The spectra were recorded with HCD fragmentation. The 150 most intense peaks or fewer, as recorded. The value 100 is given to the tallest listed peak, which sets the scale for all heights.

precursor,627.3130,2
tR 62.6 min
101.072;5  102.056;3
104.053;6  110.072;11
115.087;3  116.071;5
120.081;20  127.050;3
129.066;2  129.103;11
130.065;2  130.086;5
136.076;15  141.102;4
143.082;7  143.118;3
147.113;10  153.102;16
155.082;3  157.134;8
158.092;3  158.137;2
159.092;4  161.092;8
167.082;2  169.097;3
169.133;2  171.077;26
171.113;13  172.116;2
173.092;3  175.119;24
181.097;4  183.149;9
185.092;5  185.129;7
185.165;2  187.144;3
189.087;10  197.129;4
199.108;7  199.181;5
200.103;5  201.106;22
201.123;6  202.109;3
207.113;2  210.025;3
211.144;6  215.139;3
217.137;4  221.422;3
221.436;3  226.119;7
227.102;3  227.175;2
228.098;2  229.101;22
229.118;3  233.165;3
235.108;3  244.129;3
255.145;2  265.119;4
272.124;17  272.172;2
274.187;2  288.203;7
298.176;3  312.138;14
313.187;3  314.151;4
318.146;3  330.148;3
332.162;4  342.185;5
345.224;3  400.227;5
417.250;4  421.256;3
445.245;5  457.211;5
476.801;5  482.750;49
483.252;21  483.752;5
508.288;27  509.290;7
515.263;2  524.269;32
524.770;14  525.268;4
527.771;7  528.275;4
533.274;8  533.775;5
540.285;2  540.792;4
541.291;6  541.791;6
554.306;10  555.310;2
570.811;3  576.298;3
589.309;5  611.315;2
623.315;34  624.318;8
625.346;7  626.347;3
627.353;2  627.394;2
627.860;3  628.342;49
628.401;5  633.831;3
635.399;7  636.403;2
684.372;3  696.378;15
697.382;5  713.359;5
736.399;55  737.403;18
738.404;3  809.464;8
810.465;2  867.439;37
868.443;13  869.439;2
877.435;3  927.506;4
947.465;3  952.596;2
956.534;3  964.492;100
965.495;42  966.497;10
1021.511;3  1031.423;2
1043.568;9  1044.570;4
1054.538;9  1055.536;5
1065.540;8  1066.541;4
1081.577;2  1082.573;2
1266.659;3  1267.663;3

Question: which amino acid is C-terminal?
Arginine [R].

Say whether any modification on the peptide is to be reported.
No, none.

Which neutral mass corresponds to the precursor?
Result 1252.611 Da; calc: (m/z − 1.00728) × 2.

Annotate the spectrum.
104.05 (imm(M)), 120.08 (imm(F)), 158.09 (y1-NH3), 161.09 (a2), 171.08 (b2-H2O), 171.11 (int. TP-CO), 172.12 (int. TP-CO M+1), 175.12 (y1), 181.10 (int. TP-H2O), 189.09 (b2), 199.11 (int. TP), 201.11 (int. PM-CO), 201.12 (int. ID-CO), 202.11 (int. PM-CO M+1), 207.11 (int. SF-CO), 229.10 (int. PM), 229.12 (int. ID), 235.11 (int. SF), 272.12 (b3-H2O), 274.19 (y2), 312.14 (int. TPM-H2O), 330.15 (int. TPM), 342.19 (int. PMI), 421.26 (y3), 457.21 (int. PMID), 482.75 (y8^2), 483.25 (y8^2 M+1), 483.75 (y8^2 M+2), 508.29 (y4), 509.29 (y4 M+1), 524.27 (y9-H2O^2), 524.77 (y9-H2O^2 M+1), 525.27 (y9-H2O^2 M+2), 533.27 (y9^2), 533.78 (y9^2 M+1), 623.32 (y5), 624.32 (y5 M+1), 736.40 (y6), 737.40 (y6 M+1), 738.40 (y6 M+2), 867.44 (y7), 868.44 (y7 M+1), 869.44 (y7 M+2), 947.47 (y8-NH3), 964.49 (y8), 965.50 (y8 M+1), 966.50 (y8 M+2), 1065.54 (y9), 1066.54 (y9 M+1)

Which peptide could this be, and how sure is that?
TSTPMIDSFVR
Probability: 99%